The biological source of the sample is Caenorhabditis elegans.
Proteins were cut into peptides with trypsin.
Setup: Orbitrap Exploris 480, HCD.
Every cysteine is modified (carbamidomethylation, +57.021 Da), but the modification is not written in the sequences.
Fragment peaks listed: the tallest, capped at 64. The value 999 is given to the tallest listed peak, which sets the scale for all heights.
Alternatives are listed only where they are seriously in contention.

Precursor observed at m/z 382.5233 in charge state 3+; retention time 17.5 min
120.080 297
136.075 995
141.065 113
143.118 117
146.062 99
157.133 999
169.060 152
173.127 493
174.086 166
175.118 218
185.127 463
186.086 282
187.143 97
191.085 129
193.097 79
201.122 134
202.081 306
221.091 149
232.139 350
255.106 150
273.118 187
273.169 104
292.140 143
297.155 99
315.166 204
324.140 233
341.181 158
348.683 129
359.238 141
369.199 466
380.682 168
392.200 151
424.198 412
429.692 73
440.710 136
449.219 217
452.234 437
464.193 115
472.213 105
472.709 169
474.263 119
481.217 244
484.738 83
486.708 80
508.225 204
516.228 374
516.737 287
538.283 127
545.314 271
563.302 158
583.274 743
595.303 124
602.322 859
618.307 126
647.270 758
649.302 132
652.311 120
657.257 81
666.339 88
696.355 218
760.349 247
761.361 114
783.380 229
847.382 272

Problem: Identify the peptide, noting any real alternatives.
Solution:
* LANSLMM[Oxidation]HGR (confidence 98%)

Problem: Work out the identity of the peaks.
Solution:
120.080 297 ?
136.075 995 ?
141.065 113 ?
143.118 117 ?
146.062 99 ?
157.133 999 a2
169.060 152 ?
173.127 493 ?
174.086 166 ?
175.118 218 y1
185.127 463 b2
186.086 282 ?
187.143 97 ?
191.085 129 ?
193.097 79 ?
201.122 134 ?
202.081 306 ?
221.091 149 ?
232.139 350 y2
255.106 150 internal ANS-H2O
273.118 187 internal ANS
273.169 104 ?
292.140 143 y5-CH4SO^2
297.155 99 internal NSL-H2O
315.166 204 internal NSL
324.140 233 y5^2
341.181 158 ?
348.683 129 y6-CH4SO^2
359.238 141 ?
369.199 466 y3
380.682 168 y6^2
392.200 151 y7-CH4SO^2
424.198 412 y7^2
429.692 73 ?
440.710 136 ?
449.219 217 y8-CH4SO^2
452.234 437 y4-CH4SO
464.193 115 ?
472.213 105 y8-H2O^2
472.709 169 y8-NH3^2
474.263 119 ?
481.217 244 y8^2
484.738 83 y9-CH4SO^2
486.708 80 ?
508.225 204 y9-NH3^2
516.228 374 y4
516.737 287 y9^2
538.283 127 ?
545.314 271 ?
563.302 158 ?
583.274 743 y5-CH4SO
595.303 124 ?
602.322 859 ?
618.307 126 ?
647.270 758 y5
649.302 132 ?
652.311 120 ?
657.257 81 ?
666.339 88 ?
696.355 218 y6-CH4SO
760.349 247 y6
761.361 114 ?
783.380 229 ?
847.382 272 y7

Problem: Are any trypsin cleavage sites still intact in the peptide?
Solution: No missed cleavages.